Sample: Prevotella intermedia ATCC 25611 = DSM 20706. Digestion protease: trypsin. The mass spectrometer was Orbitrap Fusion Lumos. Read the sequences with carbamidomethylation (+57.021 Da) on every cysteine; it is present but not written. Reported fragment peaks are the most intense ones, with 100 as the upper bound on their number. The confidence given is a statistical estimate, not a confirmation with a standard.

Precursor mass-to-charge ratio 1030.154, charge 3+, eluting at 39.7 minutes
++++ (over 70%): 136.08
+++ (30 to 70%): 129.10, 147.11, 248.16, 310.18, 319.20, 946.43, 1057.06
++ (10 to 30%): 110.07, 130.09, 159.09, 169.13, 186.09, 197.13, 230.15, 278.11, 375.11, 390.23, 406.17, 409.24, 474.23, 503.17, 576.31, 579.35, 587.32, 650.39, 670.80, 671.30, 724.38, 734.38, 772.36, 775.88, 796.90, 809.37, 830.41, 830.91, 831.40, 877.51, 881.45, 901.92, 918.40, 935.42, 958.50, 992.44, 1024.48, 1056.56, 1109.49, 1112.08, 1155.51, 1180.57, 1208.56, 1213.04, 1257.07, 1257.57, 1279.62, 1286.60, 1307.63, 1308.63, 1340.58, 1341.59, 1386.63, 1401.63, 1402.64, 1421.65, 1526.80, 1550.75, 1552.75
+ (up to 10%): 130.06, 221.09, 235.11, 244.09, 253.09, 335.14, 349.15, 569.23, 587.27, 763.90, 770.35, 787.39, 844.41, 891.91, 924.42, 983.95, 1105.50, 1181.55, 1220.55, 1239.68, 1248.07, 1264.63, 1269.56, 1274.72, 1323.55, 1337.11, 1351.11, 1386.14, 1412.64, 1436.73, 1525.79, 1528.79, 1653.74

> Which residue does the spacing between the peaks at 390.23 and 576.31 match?
The two peaks differ by 186.08; this matches tryptophan (W), residue mass 186.08.

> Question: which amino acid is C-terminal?
Lysine, K.

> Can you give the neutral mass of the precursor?
3087.440 Da; that is (m/z − 1.00728) times 3.

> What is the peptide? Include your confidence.
IRDVMTDDYVVKDHDYNQFSAWAATK
Confidence in the match: 0.99

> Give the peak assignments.
147.11 y1, 248.16 y2, 319.20 y3, 390.23 y4, 576.31 y5, 734.38 y7, 881.45 y8, 1286.60 y11, 1401.63 y12, 1653.74 y14, 831.40 b7, 946.43 b8, 1109.49 b9, 1208.56 b10, 1307.63 b11, 1550.75 b13, 775.88 b13²⁺, 844.41 b14²⁺, 901.92 b15²⁺, 1257.07 b21²⁺, 129.10 y1-H2O, 130.09 y1-NH3, 230.15 y2-H2O, 1213.04 b20-NH3²⁺, 1248.07 b21-H2O²⁺, 1341.59 b22-NH3²⁺, 1412.64 b24-NH3²⁺, 1180.57 a10, 1024.48 prec-NH3³⁺, 235.11 int. FS, 253.09 int. DH, 278.11 int. YN, 406.17 int. YNQ, 110.07 immonium H, 136.08 immonium Y, 159.09 immonium W, 1257.57 b21²⁺+i, 1308.63 b11+i, 1402.64 y12+i